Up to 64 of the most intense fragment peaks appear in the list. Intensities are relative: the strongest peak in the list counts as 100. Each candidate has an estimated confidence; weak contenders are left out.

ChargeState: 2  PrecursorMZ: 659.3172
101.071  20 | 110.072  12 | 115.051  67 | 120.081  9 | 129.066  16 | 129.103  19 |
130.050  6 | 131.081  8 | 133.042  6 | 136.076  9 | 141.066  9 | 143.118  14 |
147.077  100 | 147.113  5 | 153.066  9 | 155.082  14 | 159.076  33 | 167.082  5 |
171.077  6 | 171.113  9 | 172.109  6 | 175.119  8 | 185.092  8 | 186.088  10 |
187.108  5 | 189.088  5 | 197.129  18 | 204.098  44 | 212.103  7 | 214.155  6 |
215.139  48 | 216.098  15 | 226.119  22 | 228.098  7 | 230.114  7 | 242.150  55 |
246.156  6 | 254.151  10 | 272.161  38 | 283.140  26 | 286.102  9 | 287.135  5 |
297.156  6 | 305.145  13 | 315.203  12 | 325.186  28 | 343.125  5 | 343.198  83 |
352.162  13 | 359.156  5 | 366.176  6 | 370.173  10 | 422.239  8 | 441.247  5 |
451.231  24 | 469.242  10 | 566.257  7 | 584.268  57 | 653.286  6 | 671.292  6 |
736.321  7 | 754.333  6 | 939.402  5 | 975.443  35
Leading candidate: AGITPGAGSVDSTGGA (good, 90%)
PTMs: none | Chemical formula: C53H88N16O23 | Theoretical neutral mass: 1316.6208 Da | Bond coverage: 6 of 15 | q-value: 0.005 | Source protein: Ubiquinone biosynthesis accessory factor UbiK (ubiK, Q0KEV2)
Ion assignments:
m/z 101.071: a2
m/z 129.066: b2
m/z 147.077: y2
m/z 186.088: y3-H2O
m/z 204.098: y3
m/z 214.155: a3
m/z 216.098: AGS internal
m/z 226.119: PGA internal
m/z 242.150: b3
m/z 254.151: GIT-H2O internal
m/z 272.161: GIT internal
m/z 283.140: PGAG internal
m/z 287.135: y4-H2O
m/z 305.145: y4
m/z 315.203: a4
m/z 325.186: b4-H2O
m/z 343.198: b4
m/z 359.156: GSVD internal
m/z 370.173: PGAGS internal
m/z 422.239: b5-H2O
m/z 469.242: PGAGSV internal
m/z 975.443: y12

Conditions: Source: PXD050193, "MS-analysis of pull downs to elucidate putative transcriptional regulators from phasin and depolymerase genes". Sampled organism(s): Cupriavidus necator H16. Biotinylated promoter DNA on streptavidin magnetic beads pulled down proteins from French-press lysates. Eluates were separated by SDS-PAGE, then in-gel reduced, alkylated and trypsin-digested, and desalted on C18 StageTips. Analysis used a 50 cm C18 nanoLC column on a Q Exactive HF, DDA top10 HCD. Recorded for this sample: strain: Re2058/pCB113 (derived from H16); material: promoter pull-down eluate from crude protein extract; medium: mineral salts medium with canola oil and urea; treatment: promoter DNA pull-down. Protein cleavage by trypsin. The instrument used was Q Exactive HF. Processing: isotope clusters collapsed and converted to charge 1; other peaks left as measured.